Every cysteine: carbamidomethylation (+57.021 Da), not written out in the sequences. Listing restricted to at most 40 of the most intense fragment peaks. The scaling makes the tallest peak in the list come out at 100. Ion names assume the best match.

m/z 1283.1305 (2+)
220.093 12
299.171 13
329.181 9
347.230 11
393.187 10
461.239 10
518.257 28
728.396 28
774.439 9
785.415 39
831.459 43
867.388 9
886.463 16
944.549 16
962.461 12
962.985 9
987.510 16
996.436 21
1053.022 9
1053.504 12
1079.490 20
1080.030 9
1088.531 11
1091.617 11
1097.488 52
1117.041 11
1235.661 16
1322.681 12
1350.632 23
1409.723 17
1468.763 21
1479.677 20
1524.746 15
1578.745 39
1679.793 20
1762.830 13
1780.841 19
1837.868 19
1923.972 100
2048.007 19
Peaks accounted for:
ion	m/z
y2	220.093
y5	461.239
y6	518.257
y8	728.396
y9	785.415
y10	886.463
y11	987.510
y16	1468.763
b4	393.187
b9	996.436
b10	1097.488
b13	1350.632
b14	1479.677
b15	1578.745
b16	1679.793
b17	1780.841
b18	1837.868
b20	2048.007
b21²⁺	1053.022
b22²⁺	1088.531
b23²⁺	1117.041
b17-H2O	1762.830
internal LGAG	299.171
internal AGIS	329.181
Sequence: TPGHPETFETPGVEVTTGPLGAGISN
How sure: 0.99
Mods: none
Elemental formula: C112H173N29O40
Monoisotopic mass: 2564.2395 Da
Matched intensity: 60%
Backbone bonds with an ion: 14 of 25
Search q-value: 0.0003
Observed mass: 2564.246 Da
Residues whose order the peaks leave open: T1-H4, P5-E9, P11-V13, P19-L20, S25-N26

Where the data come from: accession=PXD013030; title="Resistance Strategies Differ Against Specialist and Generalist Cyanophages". Experimental condition: organism: Synechococcus; treatment: cyanophage infection. The proteins were cleaved with trypsin. These are HCD spectra acquired on Q Exactive.